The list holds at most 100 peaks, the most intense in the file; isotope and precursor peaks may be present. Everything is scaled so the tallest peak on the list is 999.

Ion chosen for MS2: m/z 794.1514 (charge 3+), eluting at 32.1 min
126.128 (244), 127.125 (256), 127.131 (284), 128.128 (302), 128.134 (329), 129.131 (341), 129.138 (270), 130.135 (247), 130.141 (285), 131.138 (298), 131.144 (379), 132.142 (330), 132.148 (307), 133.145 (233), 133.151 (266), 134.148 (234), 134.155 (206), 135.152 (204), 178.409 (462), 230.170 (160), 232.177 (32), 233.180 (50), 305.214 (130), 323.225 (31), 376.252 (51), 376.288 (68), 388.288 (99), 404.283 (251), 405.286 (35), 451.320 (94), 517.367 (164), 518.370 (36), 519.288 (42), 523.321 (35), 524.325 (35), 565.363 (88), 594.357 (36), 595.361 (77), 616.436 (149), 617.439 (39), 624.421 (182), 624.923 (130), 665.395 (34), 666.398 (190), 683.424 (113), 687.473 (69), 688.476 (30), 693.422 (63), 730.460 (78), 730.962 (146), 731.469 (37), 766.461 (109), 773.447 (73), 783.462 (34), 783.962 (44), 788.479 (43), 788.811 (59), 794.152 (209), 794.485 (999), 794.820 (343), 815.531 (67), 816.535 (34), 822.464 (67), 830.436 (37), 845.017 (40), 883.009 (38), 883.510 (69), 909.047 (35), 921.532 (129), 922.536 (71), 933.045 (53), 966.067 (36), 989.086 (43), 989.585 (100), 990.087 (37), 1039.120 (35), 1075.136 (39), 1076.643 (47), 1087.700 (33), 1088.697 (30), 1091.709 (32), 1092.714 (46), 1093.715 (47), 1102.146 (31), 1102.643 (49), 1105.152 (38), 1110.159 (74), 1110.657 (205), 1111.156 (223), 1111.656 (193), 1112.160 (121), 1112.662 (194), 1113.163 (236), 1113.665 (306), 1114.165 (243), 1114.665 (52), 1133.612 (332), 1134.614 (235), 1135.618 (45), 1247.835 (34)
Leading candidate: (+304.21)-VIVAQK(+304.21)PDVEQNK(+304.21)
Est. probability: 99%
Modifications: a TMTpro tag on the N-terminus, a TMTpro tag on K6 and a TMTpro tag on K13; Formula: C88[13C]21H185N21[15N]6O30; Theoretical neutral mass: 2379.4307 Da; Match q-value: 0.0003; Precursor neutral mass: 2379.432 Da
Marked peaks:
131.144 tag reporter
129.131 tag reporter
1133.612 y7
132.142 tag reporter
128.134 tag reporter
132.148 tag reporter
128.128 tag reporter
131.138 tag reporter
130.141 tag reporter
127.131 tag reporter
129.138 tag reporter
133.151 tag reporter
127.125 tag reporter
404.283 b1
130.135 tag reporter
126.128 tag reporter
1134.614 y7 13C
134.148 tag reporter
133.145 tag reporter
794.152 precursor+++
134.155 tag reporter
135.152 tag reporter
624.421 b6++
517.367 b2
616.436 b3
305.214 whole tag
624.923 b6++ 13C
921.532 y5
989.585 y12++ 13C
451.320 y1
565.363 y2
730.460 b8++
773.447 int. QK(+304.21)PD
922.536 y5 13C
687.473 b4
883.510 y10++ 13C
376.288 a1
822.464 y4
815.531 b5
693.422 y3
788.811 precursor-NH3+++ 13C
1135.618 y7 13C2
783.962 y8++ 13C
788.479 precursor-NH3+++
989.086 y12++
617.439 b3 13C
883.009 y10++
990.087 y12++ 13C2
731.469 int. VAQK(+304.21)
518.370 b2 13C
405.286 b1 13C
1247.835 b6
816.535 b5 13C
783.462 y8++
688.476 b4 13C

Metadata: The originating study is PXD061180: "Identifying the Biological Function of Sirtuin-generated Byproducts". Species of origin: Homo sapiens. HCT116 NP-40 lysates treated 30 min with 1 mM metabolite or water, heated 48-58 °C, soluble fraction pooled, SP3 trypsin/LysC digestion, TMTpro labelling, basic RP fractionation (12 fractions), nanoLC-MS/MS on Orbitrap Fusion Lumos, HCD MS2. Conditions of this sample: strain: HCT116; material: cell lysate; extract: soluble fraction after 48-58 °C heat gradient; multiplexed treatments: water control, O-acetyl-ADP-ribose, ADP-ribose, nicotinamide, NAD, AMP (1 mM each). The protein sample was treated with trypsin for digestion. Instrument and fragmentation method: Orbitrap Fusion Lumos, HCD.